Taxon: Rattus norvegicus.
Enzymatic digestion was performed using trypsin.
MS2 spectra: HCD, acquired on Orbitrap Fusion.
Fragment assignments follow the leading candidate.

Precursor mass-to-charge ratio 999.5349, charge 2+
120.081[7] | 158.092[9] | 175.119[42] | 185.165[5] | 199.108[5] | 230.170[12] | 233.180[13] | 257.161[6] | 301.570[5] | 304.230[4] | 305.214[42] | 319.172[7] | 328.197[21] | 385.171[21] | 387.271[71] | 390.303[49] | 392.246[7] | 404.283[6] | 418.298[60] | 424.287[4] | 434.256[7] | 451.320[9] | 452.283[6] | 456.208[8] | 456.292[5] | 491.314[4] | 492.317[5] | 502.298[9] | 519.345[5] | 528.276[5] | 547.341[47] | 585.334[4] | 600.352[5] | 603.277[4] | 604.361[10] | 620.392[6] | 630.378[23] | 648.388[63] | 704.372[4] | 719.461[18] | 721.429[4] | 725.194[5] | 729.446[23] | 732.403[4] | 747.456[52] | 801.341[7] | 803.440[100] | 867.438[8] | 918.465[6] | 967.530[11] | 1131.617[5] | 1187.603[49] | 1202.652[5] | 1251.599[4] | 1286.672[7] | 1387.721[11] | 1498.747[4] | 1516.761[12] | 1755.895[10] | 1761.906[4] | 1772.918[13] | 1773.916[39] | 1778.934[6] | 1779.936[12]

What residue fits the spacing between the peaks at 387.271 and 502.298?
The peaks are 115.027 apart, matching aspartate (D) with residue mass 115.027.

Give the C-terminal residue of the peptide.
R, that is, arginine.

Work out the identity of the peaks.
175.12 [y1 +R], 387.27 [y3 +LV], 502.30 [y4 +D], 867.44 [y7 +AFM[+15.9949]], 1251.60 [y11], 418.30 [b1 +[+304.2071]-I], 547.34 [b2 +E], 648.39 [b3 +T], 747.46 [b4 +V], 1131.62 [b8], 1202.65 [b9 +A], 158.09 [y1-NH3], 257.16 [y2-NH3], 585.33 [y5-CH4SO], 732.40 [y6-CH4SO], 803.44 [y7-CH4SO], 918.47 [y8-CH4SO], 1187.60 [y11-CH4SO], 1286.67 [y12-CH4SO], 1387.72 [y13-CH4SO], 1516.76 [y14-CH4SO], 630.38 [b3-H2O], 729.45 [b4-H2O], 390.30 [a1], 519.35 [a2], 620.39 [a3], 719.46 [a4], 967.53 [precursor-CH4SO++], 199.11 [PT internal], 385.17 [PTAD internal], 456.21 [PTADA internal], 603.28 [PTADAF internal], 120.08 [imm. F], 305.21 [tag ion]

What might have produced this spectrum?
[+304.2071]-IETVPTADAFM[+15.9949]DLVR - 99%

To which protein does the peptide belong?
Excitatory amino acid transporter 4 (Slc1a6, O35921), residues 166 to 180.